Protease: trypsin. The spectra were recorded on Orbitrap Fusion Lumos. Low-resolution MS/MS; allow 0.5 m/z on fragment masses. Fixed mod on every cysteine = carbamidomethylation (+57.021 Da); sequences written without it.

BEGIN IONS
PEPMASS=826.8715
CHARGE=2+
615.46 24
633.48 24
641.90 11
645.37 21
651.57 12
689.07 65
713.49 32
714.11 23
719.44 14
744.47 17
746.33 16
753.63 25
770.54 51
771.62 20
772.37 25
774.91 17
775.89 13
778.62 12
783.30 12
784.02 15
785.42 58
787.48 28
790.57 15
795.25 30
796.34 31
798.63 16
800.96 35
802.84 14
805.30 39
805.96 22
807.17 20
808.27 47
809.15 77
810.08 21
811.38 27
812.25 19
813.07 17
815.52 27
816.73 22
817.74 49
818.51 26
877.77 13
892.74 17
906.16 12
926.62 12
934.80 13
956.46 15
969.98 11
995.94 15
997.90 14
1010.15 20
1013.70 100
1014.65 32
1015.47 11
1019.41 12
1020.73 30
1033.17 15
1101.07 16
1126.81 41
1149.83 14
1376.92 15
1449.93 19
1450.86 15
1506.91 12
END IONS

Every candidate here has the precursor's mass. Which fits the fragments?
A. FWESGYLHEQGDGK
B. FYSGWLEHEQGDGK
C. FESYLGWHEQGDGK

Answer: C
Looking at matched b and y ions, we get 7 for A, 7 for B and 13 for C.

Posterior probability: 0.99
Marked peaks: [(633.48, "y(6)"), (770.54, "y(7)"), (1013.70, "y(9)"), (1126.81, "y(10)"), (1376.92, "y(12)"), (689.07, "y(12) 2+"), (1020.73, "b(8)"), (1149.83, "b(9)"), (1449.93, "b(12)"), (1506.91, "b(13)"), (615.46, "y(6)-H2O"), (753.63, "y(13) 2+ or y(7)-NH3"), (817.74, "prec-H2O 2+"), (771.62, "y(7) 13C"), (1014.65, "y(9) 13C"), (1450.86, "b(12) 13C")]